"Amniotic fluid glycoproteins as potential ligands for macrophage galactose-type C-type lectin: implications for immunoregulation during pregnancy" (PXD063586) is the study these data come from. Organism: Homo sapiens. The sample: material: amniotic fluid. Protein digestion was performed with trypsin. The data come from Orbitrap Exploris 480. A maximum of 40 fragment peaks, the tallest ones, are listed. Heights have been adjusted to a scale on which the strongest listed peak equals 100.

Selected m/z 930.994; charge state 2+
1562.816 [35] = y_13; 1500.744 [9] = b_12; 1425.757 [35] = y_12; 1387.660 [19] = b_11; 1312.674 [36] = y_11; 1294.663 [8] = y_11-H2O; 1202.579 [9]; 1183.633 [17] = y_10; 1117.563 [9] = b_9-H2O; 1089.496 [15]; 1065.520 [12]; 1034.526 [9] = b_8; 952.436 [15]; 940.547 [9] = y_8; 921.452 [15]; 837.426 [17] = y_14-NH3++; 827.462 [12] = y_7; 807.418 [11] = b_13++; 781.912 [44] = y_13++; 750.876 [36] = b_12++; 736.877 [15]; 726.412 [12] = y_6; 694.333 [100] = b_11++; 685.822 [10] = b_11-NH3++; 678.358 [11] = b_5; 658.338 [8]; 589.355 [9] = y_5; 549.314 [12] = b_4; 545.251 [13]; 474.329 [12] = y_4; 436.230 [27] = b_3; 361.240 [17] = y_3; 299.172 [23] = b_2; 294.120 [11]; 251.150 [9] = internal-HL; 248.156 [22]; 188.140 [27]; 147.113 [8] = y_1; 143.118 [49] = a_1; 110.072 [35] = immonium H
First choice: [Carbamidomethyl]-LQHLENELTHDIITK
Assignment confidence: tentative
Alternatives: nothing close
Observed mass: 1859.973 Da